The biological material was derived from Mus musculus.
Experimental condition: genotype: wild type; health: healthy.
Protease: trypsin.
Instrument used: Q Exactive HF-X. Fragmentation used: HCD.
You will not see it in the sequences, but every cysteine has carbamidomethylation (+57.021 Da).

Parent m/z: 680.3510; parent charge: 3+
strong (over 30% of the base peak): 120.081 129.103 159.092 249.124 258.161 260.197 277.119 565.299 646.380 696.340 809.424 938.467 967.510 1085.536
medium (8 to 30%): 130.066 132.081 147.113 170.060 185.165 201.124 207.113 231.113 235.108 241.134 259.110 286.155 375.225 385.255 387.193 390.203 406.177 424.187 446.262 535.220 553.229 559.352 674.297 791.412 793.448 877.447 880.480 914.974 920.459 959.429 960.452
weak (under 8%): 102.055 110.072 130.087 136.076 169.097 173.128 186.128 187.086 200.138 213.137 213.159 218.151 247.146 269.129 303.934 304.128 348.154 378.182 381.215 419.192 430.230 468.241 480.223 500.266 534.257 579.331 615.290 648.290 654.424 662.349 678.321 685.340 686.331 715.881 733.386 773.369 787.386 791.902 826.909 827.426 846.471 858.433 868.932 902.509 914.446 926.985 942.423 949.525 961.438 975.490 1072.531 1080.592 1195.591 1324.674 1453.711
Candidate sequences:
1. WVTAKEEDLSSFSIADLK [0.99]
Mods: none
Molecular formula: C92H143N21O31
Theoretical neutral mass: 2038.0259 Da
Precursor error: +2.6 ppm
Matched intensity: 42%
Bond coverage: 15 of 17
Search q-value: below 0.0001
Source protein: Leukotriene A-4 hydrolase (Lta4h, P24527)
Protein positions: 476-493
Organism: Mus musculus
Observed mass: 2038.031 Da
Residues whose order the peaks leave open: T3-A4, E7-D8
Assigned peaks: 102.055 [imm(E)]; 120.081 [imm(F)]; 129.103 [y1-H2O]; 130.087 [y1-NH3]; 147.113 [y1]; 159.092 [imm(W)]; 258.161 [a2]; 260.197 [y2]; 286.155 [b2]; 375.225 [y3]; 430.230 [internal TAKE]; 446.262 [y4]; 480.223 [b8(2+)]; 559.352 [y5]; 615.290 [b11-NH3(2+)]; 646.380 [y6]; 791.412 [y14(2+)]; 793.448 [y7]; 868.932 [y16-NH3(2+)]; 877.447 [y16(2+)]; 880.480 [y8]; 926.985 [y17(2+)]; 938.467 [b17-NH3(2+)]; 942.423 [b8-NH3]; 967.510 [y9]; 1072.531 [b9]; 1080.592 [y10]; 1324.674 [y12]; 1453.711 [y13]
Apparently also in the isolation window: EFFEIMPSYAK (2+, m/z 681.33): 218.151 [y2]; 277.119 [b2]; 381.215 [y3]; 424.187 [b3]; 553.229 [b4]; 565.299 [y5]; 696.340 [y6]; 809.424 [y7]; 1085.536 [y9]